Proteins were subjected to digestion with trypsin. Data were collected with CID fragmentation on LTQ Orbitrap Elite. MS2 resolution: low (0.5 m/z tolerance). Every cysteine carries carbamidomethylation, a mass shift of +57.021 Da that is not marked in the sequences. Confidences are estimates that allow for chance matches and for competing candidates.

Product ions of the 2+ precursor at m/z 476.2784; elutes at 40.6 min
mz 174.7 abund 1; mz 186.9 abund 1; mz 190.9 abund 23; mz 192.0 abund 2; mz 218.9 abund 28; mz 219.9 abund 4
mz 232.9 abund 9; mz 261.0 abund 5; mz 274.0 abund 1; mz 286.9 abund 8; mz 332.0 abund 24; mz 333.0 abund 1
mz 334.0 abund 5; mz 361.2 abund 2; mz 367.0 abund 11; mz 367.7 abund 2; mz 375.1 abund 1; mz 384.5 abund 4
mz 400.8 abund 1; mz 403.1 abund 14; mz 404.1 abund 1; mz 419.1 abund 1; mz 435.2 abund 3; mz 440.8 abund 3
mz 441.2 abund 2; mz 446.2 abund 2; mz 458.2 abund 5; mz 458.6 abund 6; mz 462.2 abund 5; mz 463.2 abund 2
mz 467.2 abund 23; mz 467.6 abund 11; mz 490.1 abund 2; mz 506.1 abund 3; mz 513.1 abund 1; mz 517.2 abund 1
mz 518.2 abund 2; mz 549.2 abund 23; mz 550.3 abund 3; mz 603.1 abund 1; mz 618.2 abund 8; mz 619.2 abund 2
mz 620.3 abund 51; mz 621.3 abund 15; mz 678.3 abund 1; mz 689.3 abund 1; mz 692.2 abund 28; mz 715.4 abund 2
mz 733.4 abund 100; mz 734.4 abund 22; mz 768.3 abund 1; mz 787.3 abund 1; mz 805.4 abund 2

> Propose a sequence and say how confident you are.
AFLASTTIK [firm, 99%]

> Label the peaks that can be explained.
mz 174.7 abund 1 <none>; mz 186.9 abund 1 <none>; mz 190.9 abund 23 <a2>; mz 192.0 abund 2 <none>; mz 218.9 abund 28 <b2>; mz 219.9 abund 4 <none>
mz 232.9 abund 9 <none>; mz 261.0 abund 5 <none>; mz 274.0 abund 1 <none>; mz 286.9 abund 8 <none>; mz 332.0 abund 24 <b3>; mz 333.0 abund 1 <none>
mz 334.0 abund 5 <none>; mz 361.2 abund 2 <none>; mz 367.0 abund 11 <y7 2+>; mz 367.7 abund 2 <none>; mz 375.1 abund 1 <none>; mz 384.5 abund 4 <none>
mz 400.8 abund 1 <none>; mz 403.1 abund 14 <b4>; mz 404.1 abund 1 <b4 isotope>; mz 419.1 abund 1 <none>; mz 435.2 abund 3 <none>; mz 440.8 abund 3 <y8 2+>
mz 441.2 abund 2 <none>; mz 446.2 abund 2 <none>; mz 458.2 abund 5 <none>; mz 458.6 abund 6 <none>; mz 462.2 abund 5 <none>; mz 463.2 abund 2 <none>
mz 467.2 abund 23 <precursor-H2O 2+>; mz 467.6 abund 11 <none>; mz 490.1 abund 2 <none>; mz 506.1 abund 3 <none>; mz 513.1 abund 1 <none>; mz 517.2 abund 1 <none>
mz 518.2 abund 2 <none>; mz 549.2 abund 23 <y5>; mz 550.3 abund 3 <y5 isotope>; mz 603.1 abund 1 <none>; mz 618.2 abund 8 <none>; mz 619.2 abund 2 <none>
mz 620.3 abund 51 <y6>; mz 621.3 abund 15 <y6 isotope>; mz 678.3 abund 1 <none>; mz 689.3 abund 1 <none>; mz 692.2 abund 28 <b7>; mz 715.4 abund 2 <none>
mz 733.4 abund 100 <y7>; mz 734.4 abund 22 <y7 isotope>; mz 768.3 abund 1 <none>; mz 787.3 abund 1 <none>; mz 805.4 abund 2 <b8>

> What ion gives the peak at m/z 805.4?
Peak m/z 805.4 -> b8: the first 8 residues (AFLASTTI), charge 1+.

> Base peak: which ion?
m/z 733.4 is assigned as y7, that is, the last 7 residues (LASTTIK), charge 1+.

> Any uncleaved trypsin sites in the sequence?
Missed sites: 0.

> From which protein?
D-galactose 1-dehydrogenase (GGE66_001695, A0A7X0DTQ5, Rhizobium leguminosarum), residues 130 to 138 (not unique: other genes encoding it, 9).